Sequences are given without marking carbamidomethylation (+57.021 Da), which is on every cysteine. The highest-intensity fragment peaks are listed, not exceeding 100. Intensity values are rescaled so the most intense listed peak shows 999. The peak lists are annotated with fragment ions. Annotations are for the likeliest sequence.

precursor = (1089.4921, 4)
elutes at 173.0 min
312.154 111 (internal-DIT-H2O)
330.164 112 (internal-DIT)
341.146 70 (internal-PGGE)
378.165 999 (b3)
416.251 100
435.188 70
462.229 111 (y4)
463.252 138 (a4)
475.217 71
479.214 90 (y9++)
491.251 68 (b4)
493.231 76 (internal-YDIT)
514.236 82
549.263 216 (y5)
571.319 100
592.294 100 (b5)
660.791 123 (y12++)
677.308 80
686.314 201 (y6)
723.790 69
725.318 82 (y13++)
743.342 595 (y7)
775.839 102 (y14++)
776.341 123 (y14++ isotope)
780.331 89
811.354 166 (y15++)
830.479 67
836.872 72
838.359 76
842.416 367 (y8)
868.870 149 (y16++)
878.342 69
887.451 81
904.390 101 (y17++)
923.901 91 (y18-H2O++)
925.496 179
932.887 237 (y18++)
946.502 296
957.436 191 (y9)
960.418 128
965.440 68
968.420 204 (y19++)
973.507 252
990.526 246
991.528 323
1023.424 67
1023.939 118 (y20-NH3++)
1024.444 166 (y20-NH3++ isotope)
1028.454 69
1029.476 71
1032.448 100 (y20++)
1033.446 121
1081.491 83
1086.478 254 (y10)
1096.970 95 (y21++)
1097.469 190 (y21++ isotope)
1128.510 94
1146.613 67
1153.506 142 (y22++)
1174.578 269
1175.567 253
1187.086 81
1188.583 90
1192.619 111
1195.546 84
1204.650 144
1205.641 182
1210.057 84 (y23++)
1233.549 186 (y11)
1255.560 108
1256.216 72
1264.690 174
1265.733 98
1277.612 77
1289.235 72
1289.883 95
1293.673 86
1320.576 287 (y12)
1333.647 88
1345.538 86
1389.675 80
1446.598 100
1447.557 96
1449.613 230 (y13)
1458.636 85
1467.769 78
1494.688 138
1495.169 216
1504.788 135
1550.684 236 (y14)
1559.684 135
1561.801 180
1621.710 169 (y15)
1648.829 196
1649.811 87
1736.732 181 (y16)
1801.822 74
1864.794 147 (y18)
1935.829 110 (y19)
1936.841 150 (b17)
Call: VYDITSFM[Oxidation]EEHPGGEEVLLEQAGADATESFEDVGHSTDAR
Probability: 90%
Lower-ranked matches: none found
Modified residues: oxidation on M8
Chemical formula: C185H276N48O72S
Precursor mass error: +6.0 ppm
Intensity explained: 53%
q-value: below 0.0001
Protein: Cytochrome b5 type B (cyb5b, Q6NY41)
Precursor neutral mass: 4353.939 Da

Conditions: Sample: Danio rerio. The proteins had been digested by trypsin. Note that the instrument was Q Exactive.